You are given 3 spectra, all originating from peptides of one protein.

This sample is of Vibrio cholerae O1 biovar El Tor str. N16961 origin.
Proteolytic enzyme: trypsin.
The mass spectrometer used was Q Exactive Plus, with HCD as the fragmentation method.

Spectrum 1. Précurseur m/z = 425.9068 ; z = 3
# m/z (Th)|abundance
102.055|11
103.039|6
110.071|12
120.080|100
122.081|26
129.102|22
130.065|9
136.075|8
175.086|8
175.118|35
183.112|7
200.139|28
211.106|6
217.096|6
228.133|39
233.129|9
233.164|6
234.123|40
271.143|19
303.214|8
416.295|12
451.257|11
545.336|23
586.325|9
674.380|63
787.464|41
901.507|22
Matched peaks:
m/z 175.118: y_1 +R
m/z 303.214: y_2 +K
m/z 416.295: y_3 +L
m/z 545.336: y_4 +E
m/z 674.380: y_5 +E
m/z 787.464: y_6 +I
m/z 901.507: y_7 +N
m/z 451.257: y_7²⁺
m/z 200.139: y_3-NH3²⁺
m/z 234.123: a_2
m/z 228.133: int(LN)
m/z 102.055: immonium E
m/z 120.080: immonium F
Call: NFLNIEELKR [0.95]

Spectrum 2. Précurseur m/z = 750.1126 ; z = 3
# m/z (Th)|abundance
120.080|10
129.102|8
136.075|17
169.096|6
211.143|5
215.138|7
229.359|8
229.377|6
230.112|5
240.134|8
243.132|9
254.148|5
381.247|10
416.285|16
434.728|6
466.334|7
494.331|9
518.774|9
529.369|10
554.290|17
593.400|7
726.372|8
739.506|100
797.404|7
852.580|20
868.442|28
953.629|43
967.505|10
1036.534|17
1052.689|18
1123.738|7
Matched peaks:
m/z 416.285: y_4
m/z 529.369: y_5 +I
m/z 739.506: y_7 +PI
m/z 852.580: y_8 +I
m/z 953.629: y_9 +T
m/z 1052.689: y_10 +V
m/z 1123.738: y_11 +A
m/z 243.132: b_2 +IE
m/z 726.372: b_7
m/z 797.404: b_8 +A
m/z 868.442: b_9 +A
m/z 967.505: b_10 +V
m/z 129.102: y_1-H2O
m/z 1036.534: b_11-H2O
m/z 215.138: a_2
m/z 211.143: int(IP)
m/z 230.112: int(SAA)
m/z 381.247: int(PIIG)
m/z 494.331: int(PIIGI)
m/z 593.400: int(PIIGIV)
Call: IEGVNNVAAVSAAVTIPIIGIVK [0.99]

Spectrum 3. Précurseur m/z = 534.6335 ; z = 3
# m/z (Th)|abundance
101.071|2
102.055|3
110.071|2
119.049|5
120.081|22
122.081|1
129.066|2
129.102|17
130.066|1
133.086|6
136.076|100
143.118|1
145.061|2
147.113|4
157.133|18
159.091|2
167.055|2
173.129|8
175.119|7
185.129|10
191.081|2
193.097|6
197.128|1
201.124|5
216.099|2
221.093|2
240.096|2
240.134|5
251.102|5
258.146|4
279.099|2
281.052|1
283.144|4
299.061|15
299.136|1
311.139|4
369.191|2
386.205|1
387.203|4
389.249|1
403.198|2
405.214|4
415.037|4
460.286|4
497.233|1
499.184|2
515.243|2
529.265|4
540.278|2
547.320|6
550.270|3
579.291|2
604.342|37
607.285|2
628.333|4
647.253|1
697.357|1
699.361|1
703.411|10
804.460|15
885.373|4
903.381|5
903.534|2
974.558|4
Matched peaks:
m/z 175.119: y_1 +R
m/z 389.249: y_3 +LT
m/z 460.286: y_4 +A
m/z 547.320: y_5 +S
m/z 604.342: y_6 +G
m/z 703.411: y_7 +V
m/z 804.460: y_8 +T
m/z 903.534: y_9 +V
m/z 974.558: y_10 +A
m/z 185.129: b_2 +AI
m/z 529.265: b_6
m/z 628.333: b_7 +V
m/z 699.361: b_8 +A
m/z 157.133: a_2
m/z 216.099: int(SGA)
m/z 240.134: int(TVG-H2O)
m/z 258.146: int(TVG)
m/z 102.055: immonium E
Call: AIESGAVAVTVGSALTR [0.99]

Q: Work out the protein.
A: Putative N-acetylmannosamine-6-phosphate 2-epimerase (nanE, Q9KR62).

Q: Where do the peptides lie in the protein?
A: NFLNIEELKR (8-17), IEGVNNVAAVSAAVTIPIIGIVK (58-80), AIESGAVAVTVGSALTR (202-218).

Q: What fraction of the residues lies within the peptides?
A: Covered residues: 50/240 (21%).